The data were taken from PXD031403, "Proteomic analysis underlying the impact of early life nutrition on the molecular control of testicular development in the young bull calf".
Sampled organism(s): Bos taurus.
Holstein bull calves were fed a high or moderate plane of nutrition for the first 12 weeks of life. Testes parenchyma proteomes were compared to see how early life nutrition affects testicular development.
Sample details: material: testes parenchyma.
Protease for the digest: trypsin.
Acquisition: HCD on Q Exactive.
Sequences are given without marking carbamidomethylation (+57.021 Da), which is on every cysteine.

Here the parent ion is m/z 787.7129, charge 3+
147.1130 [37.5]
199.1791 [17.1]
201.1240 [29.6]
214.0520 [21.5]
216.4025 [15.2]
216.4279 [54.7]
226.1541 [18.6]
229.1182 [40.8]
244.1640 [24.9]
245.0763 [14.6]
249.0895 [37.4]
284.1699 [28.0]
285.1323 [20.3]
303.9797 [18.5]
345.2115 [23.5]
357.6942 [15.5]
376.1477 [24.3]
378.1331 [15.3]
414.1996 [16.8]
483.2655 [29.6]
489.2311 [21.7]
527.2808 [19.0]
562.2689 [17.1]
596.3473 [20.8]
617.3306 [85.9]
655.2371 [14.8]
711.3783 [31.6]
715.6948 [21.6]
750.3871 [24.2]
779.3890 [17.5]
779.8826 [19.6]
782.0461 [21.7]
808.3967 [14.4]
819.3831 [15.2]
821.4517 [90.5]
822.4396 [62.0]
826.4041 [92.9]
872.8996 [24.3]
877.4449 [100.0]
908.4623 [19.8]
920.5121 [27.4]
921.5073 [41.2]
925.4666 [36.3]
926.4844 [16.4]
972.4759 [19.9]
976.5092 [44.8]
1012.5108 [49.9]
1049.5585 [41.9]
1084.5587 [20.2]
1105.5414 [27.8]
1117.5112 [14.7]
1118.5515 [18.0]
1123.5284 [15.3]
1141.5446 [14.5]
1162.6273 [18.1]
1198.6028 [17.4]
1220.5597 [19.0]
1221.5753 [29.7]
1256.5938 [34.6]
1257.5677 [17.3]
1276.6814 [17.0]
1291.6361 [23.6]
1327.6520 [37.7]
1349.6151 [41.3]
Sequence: KPDYLPYVEDESVDDLAQHK
Probability: 0.99
Modifications: none; Precursor error: -0.1 ppm; Explained intensity: 52%; Bond coverage: 15 of 19; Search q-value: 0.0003
Assignments: b7 (877.4449); y7 (826.4041); b5 (617.3306); y9 (1012.5108); b8 (976.5092); b11 (1349.6151); internal VE (229.1182); y1 (147.1130); y8 (925.4666); y11 (1256.5938); y6 (711.3783); internal VE-CO (201.1240); y4 (483.2655); y2 (284.1699); b9 (1105.5414); y15^2+ (872.8996); internal PDY (376.1477); internal PDYL (489.2311); prec-NH3^3+ (782.0461); y5 (596.3473); y8-NH3 (908.4623); b10 (1220.5597); b2 (226.1541); y10-H2O^2+ (562.2689); b6^2+ (357.6942); y10-H2O (1123.5284); internal ED (245.0763); y10 (1141.5446); y7-H2O (808.3967)